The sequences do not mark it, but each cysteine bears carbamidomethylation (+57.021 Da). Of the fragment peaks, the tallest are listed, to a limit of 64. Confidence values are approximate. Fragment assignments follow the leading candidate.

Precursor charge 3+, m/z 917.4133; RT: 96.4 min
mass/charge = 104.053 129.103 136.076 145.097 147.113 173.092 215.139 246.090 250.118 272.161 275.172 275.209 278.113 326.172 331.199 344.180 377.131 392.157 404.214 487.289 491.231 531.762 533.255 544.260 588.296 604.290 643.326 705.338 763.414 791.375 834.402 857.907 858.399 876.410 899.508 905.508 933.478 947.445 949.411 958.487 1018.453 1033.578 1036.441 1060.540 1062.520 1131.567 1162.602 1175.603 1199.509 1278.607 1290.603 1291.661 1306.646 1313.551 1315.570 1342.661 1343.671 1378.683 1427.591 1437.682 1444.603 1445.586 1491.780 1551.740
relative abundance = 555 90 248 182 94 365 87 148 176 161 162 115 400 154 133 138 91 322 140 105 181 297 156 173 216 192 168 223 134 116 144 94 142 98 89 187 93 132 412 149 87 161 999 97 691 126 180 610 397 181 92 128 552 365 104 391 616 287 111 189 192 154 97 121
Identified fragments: 104.053 = immonium M; 129.103 = y1-H2O; 136.076 = immonium Y; 145.097 = a2; 147.113 = y1; 173.092 = b2; 246.090 = internal MN; 250.118 = internal YN-CO; 272.161 = b3; 275.172 = y3; 278.113 = internal YN; 377.131 = internal MMN; 404.214 = y4; 531.762 = b9^2+; 533.255 = y5; 588.296 = b10^2+; 604.290 = y6; 705.338 = y7; 857.907 = b14^2+; 933.478 = b8; 949.411 = y9; 1036.441 = y10; 1062.520 = b9; 1175.603 = b10; 1199.509 = y11; 1306.646 = b11; 1313.551 = y12; 1437.682 = b12; 1444.603 = y13; 1551.740 = b13
Rank 1: TAVLDRYNELMMNYSDETAEEGAK [99%]
Chemical formula: C115H180N30O44S2
Precursor mass error: -1.1 ppm
Matched intensity: 61%
Bonds covered: 16 of 23
Measured neutral mass: 2749.218 Da

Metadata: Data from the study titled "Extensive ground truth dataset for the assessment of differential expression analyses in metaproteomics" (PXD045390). The protease here was trypsin. Instrument: Orbitrap Exploris 480 (fragmentation by HCD).